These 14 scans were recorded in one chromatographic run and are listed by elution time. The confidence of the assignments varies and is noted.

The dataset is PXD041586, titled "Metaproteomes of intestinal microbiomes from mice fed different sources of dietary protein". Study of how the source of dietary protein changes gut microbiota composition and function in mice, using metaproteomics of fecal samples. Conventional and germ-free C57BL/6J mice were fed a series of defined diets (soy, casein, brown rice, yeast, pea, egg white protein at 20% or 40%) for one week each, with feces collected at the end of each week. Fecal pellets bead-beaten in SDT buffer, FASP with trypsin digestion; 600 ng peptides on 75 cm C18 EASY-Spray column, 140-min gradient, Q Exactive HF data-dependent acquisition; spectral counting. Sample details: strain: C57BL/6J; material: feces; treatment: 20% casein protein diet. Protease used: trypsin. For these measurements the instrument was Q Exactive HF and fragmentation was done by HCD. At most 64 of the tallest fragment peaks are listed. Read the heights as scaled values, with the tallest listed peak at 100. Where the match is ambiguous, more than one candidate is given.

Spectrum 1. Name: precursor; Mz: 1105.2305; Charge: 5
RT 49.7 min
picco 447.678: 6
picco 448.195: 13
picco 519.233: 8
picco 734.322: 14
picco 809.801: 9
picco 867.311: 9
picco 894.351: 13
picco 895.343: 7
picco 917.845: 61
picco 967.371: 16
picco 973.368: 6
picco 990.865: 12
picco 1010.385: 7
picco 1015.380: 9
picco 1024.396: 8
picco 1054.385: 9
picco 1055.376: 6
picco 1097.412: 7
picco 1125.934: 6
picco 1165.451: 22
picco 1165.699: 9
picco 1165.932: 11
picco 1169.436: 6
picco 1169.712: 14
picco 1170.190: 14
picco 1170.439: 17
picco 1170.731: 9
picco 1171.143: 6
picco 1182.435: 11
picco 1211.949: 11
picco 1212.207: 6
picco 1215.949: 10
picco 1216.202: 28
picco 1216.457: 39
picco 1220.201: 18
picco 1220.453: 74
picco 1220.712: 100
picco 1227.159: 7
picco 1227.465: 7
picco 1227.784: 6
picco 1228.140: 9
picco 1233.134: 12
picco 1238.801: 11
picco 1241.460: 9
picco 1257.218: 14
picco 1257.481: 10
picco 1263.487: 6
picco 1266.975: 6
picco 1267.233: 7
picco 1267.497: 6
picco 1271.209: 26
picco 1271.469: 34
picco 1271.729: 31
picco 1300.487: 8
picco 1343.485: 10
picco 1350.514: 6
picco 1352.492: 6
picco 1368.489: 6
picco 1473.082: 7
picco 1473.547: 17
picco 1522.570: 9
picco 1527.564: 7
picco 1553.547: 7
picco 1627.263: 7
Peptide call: not identified
Neutral mass: 5521.116 Da

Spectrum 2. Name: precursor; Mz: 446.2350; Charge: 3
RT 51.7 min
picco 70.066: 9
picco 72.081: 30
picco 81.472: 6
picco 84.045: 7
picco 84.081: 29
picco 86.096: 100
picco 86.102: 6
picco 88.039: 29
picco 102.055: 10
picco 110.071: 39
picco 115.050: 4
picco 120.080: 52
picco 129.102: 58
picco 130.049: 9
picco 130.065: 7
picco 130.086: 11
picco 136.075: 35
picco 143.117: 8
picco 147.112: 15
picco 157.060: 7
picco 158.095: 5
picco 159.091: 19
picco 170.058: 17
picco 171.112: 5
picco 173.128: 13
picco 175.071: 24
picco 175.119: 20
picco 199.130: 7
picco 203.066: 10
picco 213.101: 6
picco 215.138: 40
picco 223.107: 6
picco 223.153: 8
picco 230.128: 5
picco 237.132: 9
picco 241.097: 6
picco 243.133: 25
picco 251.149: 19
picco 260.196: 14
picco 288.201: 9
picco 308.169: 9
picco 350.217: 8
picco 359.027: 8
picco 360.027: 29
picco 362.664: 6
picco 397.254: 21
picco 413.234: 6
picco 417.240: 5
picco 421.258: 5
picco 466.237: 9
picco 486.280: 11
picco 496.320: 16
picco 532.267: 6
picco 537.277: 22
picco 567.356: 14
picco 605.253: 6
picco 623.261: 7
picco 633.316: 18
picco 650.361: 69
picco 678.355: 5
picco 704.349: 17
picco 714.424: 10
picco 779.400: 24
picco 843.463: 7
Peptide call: DSYKEFAVHLK
Match probability: 0.99
Formula: C62H93N15O18
Mass error: +0.6 ppm
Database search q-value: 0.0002
Neutral mass: 1335.683 Da
Peaks accounted for: 86.096 L/I immonium, 129.102 y1-H2O, 120.080 F immonium, 110.071 H immonium, 136.075 Y immonium, 72.081 V immonium, 88.039 a1, 84.081 K-NH3 immonium, 175.071 a2, 397.254 y3, 251.149 HL internal, 496.320 y4, 147.112 y1, 567.356 y5, 260.196 y2, 486.280 y8²⁺, 130.086 y1-NH3, 102.055 E immonium, 714.424 y6, 203.066 b2, 237.132 VH internal, 308.169 AVH internal, 143.117 AV-CO internal, 223.153 HL-CO internal, 350.217 VHL internal, 843.463 y7, 84.045 E-H2O immonium, 199.130 y3²⁺, 623.261 b5, 413.234 y7-H2O²⁺, 605.253 b5-H2O, 171.112 AV internal

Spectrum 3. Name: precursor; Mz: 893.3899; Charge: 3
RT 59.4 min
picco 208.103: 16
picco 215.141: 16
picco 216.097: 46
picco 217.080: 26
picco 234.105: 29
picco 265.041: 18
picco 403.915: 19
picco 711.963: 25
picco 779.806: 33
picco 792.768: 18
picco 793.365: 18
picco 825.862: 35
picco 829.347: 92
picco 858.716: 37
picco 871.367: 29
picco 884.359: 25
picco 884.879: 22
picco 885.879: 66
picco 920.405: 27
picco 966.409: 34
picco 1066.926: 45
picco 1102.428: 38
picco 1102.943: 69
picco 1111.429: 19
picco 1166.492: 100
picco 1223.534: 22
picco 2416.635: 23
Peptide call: unknown
Neutral mass: 2677.148 Da

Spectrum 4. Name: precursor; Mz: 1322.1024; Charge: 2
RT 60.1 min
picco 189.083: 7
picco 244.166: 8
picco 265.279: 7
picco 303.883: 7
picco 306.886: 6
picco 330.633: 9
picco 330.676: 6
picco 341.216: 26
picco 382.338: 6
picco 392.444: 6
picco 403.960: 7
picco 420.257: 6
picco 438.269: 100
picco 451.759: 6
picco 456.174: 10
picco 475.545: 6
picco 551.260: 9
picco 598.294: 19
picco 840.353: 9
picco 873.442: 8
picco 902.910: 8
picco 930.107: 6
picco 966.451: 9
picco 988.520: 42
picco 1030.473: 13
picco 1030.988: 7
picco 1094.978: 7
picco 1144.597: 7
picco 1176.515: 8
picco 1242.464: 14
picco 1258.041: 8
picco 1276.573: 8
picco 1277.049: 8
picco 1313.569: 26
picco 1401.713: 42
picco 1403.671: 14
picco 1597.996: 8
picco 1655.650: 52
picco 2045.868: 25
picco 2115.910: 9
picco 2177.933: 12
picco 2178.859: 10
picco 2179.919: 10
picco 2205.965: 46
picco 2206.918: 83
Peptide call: [Acetyl]-SYYQQQC[Carbamidomethyl]NQPC[Carbamidomethyl]RPPPVC[Carbamidomethyl]PPPK
Match probability: 0.99
Formula: C114H171N33O34S3
Mass error: +2.8 ppm
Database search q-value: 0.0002
Neutral mass: 2642.190 Da
Peaks accounted for: 438.269 y4, 1655.650 b12, 2205.965 b17, 1401.713 y12, 988.520 y9, 1313.569 prec-NH3²⁺, 341.216 y3, 2045.868 b16, 598.294 y5, 1242.464 b9, 1030.473 y17²⁺, 456.174 b3, 840.353 b6, 966.451 y16²⁺, 551.260 PPPVC[Carbamidomethyl] internal, 244.166 y2, 420.257 y4-H2O

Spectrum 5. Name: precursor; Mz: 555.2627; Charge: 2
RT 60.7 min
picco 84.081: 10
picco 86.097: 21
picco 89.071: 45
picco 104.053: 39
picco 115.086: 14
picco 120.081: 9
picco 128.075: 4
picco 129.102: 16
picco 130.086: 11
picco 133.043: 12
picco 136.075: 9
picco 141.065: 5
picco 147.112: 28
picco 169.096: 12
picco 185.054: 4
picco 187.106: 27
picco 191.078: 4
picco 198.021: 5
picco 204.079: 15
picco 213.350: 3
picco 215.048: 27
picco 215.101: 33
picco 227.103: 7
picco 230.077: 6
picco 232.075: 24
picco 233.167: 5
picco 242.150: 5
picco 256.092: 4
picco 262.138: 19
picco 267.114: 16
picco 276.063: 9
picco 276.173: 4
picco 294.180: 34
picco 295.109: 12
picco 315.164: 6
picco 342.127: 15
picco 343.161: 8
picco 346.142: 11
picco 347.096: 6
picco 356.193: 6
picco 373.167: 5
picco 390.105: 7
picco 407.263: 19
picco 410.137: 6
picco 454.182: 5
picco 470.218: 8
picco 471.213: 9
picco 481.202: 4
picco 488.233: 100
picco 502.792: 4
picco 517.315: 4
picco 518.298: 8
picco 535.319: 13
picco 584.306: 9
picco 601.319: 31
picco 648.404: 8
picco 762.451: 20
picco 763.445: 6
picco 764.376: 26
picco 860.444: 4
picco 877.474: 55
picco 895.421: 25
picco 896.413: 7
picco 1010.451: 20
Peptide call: VDMYLPEDK
Match probability: 0.99
Formula: C49H76N10O17S
Mass error: -0.2 ppm
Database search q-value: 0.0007
Neutral mass: 1108.511 Da
Peaks accounted for: 488.233 y4, 104.053 M immonium, 215.101 b2, 601.319 y5, 147.112 y1, 187.106 a2, 764.376 y6, 895.421 y7, 86.097 L/I immonium, 1010.451 y8, 262.138 y2, 267.114 MY-CO internal, 129.102 y1-H2O, 342.127 PED internal, 295.109 MY internal, 346.142 b3, 130.086 y1-NH3, 84.081 K-NH3 immonium, 471.213 y4-NH3, 136.075 Y immonium, 470.218 y4-H2O, 227.103 PE internal, 410.137 DMY internal, 373.167 y3-H2O

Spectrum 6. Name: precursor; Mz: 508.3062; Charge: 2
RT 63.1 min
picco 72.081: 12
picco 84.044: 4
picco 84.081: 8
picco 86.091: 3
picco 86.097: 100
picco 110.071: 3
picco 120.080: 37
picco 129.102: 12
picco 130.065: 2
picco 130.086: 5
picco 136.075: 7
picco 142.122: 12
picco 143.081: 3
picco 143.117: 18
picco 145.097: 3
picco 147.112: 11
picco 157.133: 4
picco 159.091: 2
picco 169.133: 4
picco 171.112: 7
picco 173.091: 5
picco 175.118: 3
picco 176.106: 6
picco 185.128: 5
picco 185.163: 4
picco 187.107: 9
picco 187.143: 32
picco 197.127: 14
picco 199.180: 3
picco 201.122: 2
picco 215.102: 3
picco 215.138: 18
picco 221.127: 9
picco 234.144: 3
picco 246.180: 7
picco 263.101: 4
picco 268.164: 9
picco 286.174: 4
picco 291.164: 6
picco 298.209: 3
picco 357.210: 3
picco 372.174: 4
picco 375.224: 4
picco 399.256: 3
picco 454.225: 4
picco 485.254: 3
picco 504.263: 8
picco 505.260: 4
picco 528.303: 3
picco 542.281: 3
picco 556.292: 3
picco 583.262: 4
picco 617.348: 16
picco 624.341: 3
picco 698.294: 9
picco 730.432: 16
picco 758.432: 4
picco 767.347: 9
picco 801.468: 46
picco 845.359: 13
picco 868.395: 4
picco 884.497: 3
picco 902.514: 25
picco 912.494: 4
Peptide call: TLAIELLDK
Match probability: 0.85
Runners-up: something unlisted 0.15
Formula: C46H82N10O15
Mass error: +1.7 ppm
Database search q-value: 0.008
Neutral mass: 1014.598 Da
Peaks accounted for: 86.097 L/I immonium, 801.468 y7, 187.143 a2, 215.138 b2, 730.432 y6, 617.348 y5, 197.127 b2-H2O, 129.102 y1-H2O, 147.112 y1, 268.164 b3-H2O, 84.081 K-NH3 immonium, 185.128 LA internal, 130.086 y1-NH3, 157.133 LA-CO internal, 375.224 y3, 286.174 b3, 84.044 E-H2O immonium, 357.210 y3-H2O, 399.256 b4, 528.303 b5, 298.209 LAI internal

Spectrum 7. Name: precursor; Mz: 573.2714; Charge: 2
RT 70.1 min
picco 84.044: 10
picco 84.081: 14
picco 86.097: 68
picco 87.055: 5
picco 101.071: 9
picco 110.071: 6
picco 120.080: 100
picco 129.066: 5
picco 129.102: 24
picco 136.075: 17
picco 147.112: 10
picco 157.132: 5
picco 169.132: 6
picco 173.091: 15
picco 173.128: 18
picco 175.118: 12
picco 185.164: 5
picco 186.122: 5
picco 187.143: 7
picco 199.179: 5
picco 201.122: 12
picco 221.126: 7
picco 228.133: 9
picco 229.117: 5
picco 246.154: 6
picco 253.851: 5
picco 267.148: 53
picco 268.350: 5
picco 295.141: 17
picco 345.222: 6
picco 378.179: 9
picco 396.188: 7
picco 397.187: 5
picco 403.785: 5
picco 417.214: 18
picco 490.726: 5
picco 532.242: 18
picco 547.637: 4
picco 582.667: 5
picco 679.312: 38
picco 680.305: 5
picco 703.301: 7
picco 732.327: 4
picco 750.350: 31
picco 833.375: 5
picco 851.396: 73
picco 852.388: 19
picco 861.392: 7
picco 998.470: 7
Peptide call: FFTAFDANGR
Match probability: 0.99
Formula: C53H72N14O15
Mass error: -1.7 ppm
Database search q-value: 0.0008
Neutral mass: 1144.528 Da
Peaks accounted for: 120.080 F immonium, 851.396 y8, 267.148 a2, 679.312 y6, 750.350 y7, 417.214 y4, 532.242 y5, 295.141 b2, 173.091 TA internal, 175.118 y1, 378.179 b3-H2O, 998.470 y9, 396.188 b3, 833.375 y8-H2O, 87.055 N immonium, 490.726 y9-H2O²⁺, 732.327 y7-H2O

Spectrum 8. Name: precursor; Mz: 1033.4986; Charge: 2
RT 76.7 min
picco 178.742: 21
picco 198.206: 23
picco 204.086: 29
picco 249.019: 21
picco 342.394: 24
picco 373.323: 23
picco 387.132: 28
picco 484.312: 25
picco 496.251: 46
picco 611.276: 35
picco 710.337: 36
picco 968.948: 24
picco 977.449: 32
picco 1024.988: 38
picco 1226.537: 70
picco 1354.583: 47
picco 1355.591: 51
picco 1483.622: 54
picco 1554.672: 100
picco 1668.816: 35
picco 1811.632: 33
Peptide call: LPTSLAEQC[Carbamidomethyl]QEVVDTYGR
Match probability: 0.90
Formula: C87H140N24O32S
Mass error: +1.9 ppm
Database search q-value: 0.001
Neutral mass: 2064.983 Da
Peaks accounted for: 1554.672 y13, 1226.537 y10, 1483.622 y12, 1355.591 y11 M+1, 1354.583 y11, 496.251 y4, 1024.988 prec-NH3²⁺, 710.337 y6, 611.276 y5

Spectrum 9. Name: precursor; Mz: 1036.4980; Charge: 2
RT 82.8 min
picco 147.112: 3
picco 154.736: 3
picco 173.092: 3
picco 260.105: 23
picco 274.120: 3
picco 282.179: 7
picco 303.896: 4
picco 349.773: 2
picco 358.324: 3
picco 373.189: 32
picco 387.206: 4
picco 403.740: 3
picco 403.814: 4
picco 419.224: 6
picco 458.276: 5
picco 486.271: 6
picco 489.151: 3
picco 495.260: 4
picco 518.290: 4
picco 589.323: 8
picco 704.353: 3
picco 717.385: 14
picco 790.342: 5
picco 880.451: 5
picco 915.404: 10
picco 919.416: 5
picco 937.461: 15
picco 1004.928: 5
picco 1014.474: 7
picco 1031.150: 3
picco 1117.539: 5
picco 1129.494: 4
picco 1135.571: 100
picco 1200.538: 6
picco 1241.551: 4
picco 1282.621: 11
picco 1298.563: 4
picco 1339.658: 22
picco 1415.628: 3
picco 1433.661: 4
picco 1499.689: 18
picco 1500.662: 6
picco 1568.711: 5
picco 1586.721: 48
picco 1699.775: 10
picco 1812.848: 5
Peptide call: VC[Carbamidomethyl]LISC[Carbamidomethyl]GFPTGYGAAVNSAK
Match probability: 0.99
Formula: C90H142N24O28S2
Mass error: -2.5 ppm
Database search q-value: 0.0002
Neutral mass: 2070.981 Da
Peaks accounted for: 1135.571 y12, 1586.721 y16, 373.189 b3, 260.105 b2, 1339.658 y14, 1499.689 y15, 937.461 y10, 717.385 y8, 589.323 y6, 419.224 y4, 486.271 b4, 880.451 y9, 458.276 a4, 919.416 b8-H2O, 1568.711 y16-H2O, 387.206 C[Carbamidomethyl]LI internal, 518.290 y5, 274.120 C[Carbamidomethyl]L internal, 147.112 y1

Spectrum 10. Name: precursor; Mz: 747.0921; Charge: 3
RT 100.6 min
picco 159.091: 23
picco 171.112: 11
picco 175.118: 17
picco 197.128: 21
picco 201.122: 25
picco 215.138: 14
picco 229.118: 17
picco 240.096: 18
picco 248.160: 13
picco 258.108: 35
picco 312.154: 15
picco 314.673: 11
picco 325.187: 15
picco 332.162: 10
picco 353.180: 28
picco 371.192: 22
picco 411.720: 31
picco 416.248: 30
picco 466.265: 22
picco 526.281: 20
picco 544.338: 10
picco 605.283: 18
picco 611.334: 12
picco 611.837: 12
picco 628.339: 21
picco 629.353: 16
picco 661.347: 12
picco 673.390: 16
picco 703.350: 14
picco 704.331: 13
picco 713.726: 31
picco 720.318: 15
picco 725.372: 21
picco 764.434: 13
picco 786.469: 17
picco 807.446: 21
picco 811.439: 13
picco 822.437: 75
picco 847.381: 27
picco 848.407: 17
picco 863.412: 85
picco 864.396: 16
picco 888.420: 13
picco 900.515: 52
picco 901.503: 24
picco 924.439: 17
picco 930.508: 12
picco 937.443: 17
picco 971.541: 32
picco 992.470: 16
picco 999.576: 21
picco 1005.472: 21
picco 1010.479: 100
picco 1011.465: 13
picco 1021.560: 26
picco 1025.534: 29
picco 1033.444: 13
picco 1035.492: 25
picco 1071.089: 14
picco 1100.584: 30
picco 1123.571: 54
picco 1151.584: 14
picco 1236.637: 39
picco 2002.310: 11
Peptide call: no confident match
Neutral mass: 2238.254 Da

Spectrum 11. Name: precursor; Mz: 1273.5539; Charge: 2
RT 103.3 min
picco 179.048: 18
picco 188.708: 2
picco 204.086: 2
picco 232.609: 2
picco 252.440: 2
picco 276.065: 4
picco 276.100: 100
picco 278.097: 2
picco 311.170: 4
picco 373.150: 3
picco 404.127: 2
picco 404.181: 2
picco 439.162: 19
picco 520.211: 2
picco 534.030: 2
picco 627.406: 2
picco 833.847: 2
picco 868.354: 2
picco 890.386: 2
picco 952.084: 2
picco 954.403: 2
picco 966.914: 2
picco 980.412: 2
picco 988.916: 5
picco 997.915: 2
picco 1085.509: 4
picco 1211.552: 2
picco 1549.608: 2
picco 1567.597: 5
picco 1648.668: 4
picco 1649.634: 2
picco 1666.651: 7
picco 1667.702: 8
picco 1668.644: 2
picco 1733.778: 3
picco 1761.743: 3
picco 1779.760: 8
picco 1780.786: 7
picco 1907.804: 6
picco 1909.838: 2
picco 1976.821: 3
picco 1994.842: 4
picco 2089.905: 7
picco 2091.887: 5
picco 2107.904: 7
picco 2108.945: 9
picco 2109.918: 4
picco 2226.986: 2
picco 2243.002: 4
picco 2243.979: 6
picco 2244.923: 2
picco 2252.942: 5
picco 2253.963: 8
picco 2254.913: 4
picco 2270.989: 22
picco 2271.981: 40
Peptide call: EFNFC[Carbamidomethyl]SSNTVHEDVLQSLYPC[Carbamidomethyl]
Match probability: 0.90
Formula: C110H160N28O38S2
Mass error: +1.7 ppm
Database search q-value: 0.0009
Neutral mass: 2545.093 Da
Peaks accounted for: 276.100 y2, 2271.981 b19 M+1, 2270.989 b19, 439.162 y3, 179.048 y1, 2253.963 b19-NH3, 1779.760 b15, 2089.905 b18-H2O, 1666.651 b14, 2107.904 b18, 1907.804 b16, 1567.597 b13, 988.916 b17-H2O²⁺, 2252.942 y19-NH3, 1648.668 b14-H2O, 1994.842 b17, 2243.002 a19, 1761.743 b15-H2O, 373.150 b3-H2O, 1976.821 b17-H2O, 997.915 b17²⁺, 1649.634 b14-NH3, 954.403 b16²⁺, 1549.608 b13-H2O, 520.211 b4-H2O, 833.847 b14²⁺, 890.386 b15²⁺

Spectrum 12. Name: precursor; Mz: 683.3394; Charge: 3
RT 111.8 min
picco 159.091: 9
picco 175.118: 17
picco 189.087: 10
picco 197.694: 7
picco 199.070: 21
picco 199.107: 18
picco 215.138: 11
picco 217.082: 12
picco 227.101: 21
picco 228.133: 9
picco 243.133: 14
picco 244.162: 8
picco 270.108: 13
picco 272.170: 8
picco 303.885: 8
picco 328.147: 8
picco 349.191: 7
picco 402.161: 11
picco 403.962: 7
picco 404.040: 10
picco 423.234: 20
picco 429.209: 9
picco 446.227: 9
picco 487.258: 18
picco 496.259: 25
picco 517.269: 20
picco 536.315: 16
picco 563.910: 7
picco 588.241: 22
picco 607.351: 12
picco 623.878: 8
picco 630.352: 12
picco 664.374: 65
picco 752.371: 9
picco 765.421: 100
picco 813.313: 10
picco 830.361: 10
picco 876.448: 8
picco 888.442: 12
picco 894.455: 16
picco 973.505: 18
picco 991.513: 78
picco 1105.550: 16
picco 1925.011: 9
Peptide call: DTANWLEINPETGAIFTR
Match probability: 0.99
Formula: C91H138N24O30
Mass error: -2.3 ppm
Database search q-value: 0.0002
Neutral mass: 2046.996 Da
Peaks accounted for: 765.421 y7, 991.513 y9, 664.374 y6, 496.259 y9²⁺, 588.241 b5, 227.101 PE internal, 199.070 b2-H2O, 423.234 y3, 487.258 y9-H2O²⁺, 199.107 PE-CO internal, 973.505 y9-H2O, 175.118 y1, 894.455 y8, 536.315 y4, 1105.550 y10, 243.133 LE internal, 270.108 b3-H2O, 607.351 y5, 217.082 b2, 215.138 LE-CO internal, 402.161 b4, 189.087 a2, 830.361 b7, 429.209 WLE internal, 228.133 IN internal, 159.091 W immonium, 876.448 y8-H2O, 328.147 PET internal

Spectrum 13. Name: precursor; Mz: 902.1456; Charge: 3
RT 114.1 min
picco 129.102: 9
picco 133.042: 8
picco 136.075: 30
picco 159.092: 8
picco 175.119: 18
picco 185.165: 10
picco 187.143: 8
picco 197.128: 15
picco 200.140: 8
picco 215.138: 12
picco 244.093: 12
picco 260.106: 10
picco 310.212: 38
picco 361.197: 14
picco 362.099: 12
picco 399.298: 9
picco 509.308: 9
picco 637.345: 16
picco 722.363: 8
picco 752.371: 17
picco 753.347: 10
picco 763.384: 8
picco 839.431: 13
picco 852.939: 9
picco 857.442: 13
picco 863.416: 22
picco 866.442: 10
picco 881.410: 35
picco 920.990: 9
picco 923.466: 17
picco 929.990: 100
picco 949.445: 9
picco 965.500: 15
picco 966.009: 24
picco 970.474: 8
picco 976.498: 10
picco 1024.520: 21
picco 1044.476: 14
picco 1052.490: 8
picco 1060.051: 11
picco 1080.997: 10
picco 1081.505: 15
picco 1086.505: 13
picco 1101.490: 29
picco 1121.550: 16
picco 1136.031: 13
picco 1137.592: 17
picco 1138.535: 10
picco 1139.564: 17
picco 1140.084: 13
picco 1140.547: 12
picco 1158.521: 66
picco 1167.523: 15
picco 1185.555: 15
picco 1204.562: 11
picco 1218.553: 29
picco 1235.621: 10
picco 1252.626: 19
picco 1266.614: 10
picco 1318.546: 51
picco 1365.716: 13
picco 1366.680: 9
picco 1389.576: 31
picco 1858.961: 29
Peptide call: LTLVC[Carbamidomethyl]STAPGPLELDLTGDLESFKK
Match probability: 0.90
Formula: C120H198N28O40S
Mass error: +4.0 ppm
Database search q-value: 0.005
Neutral mass: 2703.415 Da
Peaks accounted for: 929.990 y17²⁺, 310.212 b3-H2O, 1858.961 y17, 966.009 y18²⁺ M+1, 1024.520 y9, 1252.626 y11, 923.466 y8, 1137.592 y10, 1139.564 y21²⁺, 197.128 b2-H2O, 965.500 y18²⁺, 1365.716 y12, 215.138 b2, 1235.621 y11-NH3, 866.442 y7, 920.990 y17-H2O²⁺, 509.308 y4, 129.102 y1-H2O, 852.939 y15²⁺, 133.042 C(cam) immonium, 187.143 a2
Apparently also in the isolation window: FGQGTGPIVMDDVAC[Carbamidomethyl]GGYEDYLWR (3+, m/z 902.74): 175.119 y1, 361.197 y2, 752.371 y5, 857.442 b9, 881.410 y6, 1044.476 y7, 1101.490 y8, 1318.546 y10, 1389.576 y11

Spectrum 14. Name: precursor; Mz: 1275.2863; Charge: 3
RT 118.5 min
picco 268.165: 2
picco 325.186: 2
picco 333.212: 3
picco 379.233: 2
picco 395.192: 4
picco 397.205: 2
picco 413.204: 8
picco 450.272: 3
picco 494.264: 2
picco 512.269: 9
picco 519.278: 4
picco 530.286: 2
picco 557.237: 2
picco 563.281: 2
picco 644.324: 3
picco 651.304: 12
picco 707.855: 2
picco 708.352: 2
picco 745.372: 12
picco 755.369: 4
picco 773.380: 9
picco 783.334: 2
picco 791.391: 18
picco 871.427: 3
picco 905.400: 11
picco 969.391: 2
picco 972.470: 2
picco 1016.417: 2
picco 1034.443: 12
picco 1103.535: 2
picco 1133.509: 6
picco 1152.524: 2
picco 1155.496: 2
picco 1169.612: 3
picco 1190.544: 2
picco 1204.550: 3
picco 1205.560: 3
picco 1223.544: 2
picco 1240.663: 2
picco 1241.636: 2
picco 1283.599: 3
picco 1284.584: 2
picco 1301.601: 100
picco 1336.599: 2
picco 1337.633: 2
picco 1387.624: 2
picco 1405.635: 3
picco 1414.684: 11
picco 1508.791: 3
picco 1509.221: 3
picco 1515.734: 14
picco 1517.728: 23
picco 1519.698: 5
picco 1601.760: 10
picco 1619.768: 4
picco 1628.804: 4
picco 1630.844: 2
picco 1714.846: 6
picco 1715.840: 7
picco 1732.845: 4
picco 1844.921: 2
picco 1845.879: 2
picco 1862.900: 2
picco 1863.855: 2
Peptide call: DITTVNFPPALASGGGYTMSSQLTLPAVEC[Carbamidomethyl]PEGESVK
Match probability: 0.90
Formula: C166H263N41O58S2
Mass error: +1.0 ppm
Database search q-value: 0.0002
Neutral mass: 3822.837 Da
Peaks accounted for: 1301.601 y12, 791.391 b7, 1515.734 y14, 745.372 y7, 1034.443 y9, 651.304 y12²⁺, 1414.684 y13, 905.400 y8, 512.269 b5-H2O, 773.380 b7-H2O, 413.204 b4-H2O, 1133.509 y10, 1628.804 y15, 519.278 y5, 450.272 PPALA internal, 1283.599 y12-H2O, 1205.560 y11 M+1, 644.324 b6, 1204.550 y11, 333.212 y3, 1169.612 b11, 1240.663 b12, 379.233 PPAL internal, 530.286 b5, 1284.584 y12-NH3, 557.237 PAVEC[Carbamidomethyl] internal, 397.205 PAVE internal, 268.165 PAV internal